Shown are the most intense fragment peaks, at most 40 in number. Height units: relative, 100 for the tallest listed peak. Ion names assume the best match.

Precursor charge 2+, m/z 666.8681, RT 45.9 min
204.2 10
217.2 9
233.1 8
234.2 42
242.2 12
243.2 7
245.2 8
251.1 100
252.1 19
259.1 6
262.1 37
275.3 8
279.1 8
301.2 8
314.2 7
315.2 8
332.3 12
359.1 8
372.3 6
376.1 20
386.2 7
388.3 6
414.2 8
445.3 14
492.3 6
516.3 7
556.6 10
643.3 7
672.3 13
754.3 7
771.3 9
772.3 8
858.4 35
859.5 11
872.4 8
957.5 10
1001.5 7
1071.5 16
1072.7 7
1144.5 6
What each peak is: 204.2 (y2); 332.3 (y3); 445.3 (y4); 672.3 (y6); 771.3 (y7); 386.2 (y7(2+)); 858.4 (y8); 957.5 (y9); 1071.5 (y10); 262.1 (b2); 376.1 (b3); 1001.5 (b9); 314.2 (y3-H2O); 754.3 (y7-NH3); 245.2 (b2-NH3); 359.1 (b3-NH3); 643.3 (b6-H2O); 234.2 (a2); 859.5 (y8 13C); 1072.7 (y10 13C)
Proposed peptide: NFNVSVNILQGK
Certainty: 99%
Alternatives: none in contention
Mods: none
Precursor mass error: +1.4 ppm
Matched intensity: 53%
Bond coverage: 8 of 11
Protein match: Methionine import ATP-binding protein MetN (metN, O32169)
Residues: 287-298
Organism: Bacillus subtilis
Precursor neutral mass: 1331.722 Da
Order not shown by the fragments: N1-F2, N7-I8, G11-K12

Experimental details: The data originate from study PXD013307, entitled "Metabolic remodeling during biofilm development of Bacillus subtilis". The biological material was derived from Bacillus subtilis subsp. subtilis NCIB 3610 = ATCC 6051 = DSM 10. Experimental condition: strain: NCIB 3610; material: pellicle biofilm cells; time: 32 h. Proteins were proteolysed with trypsin. MS2 fragmentation method: HCD. Expect fragment mass errors of up to 0.5 m/z.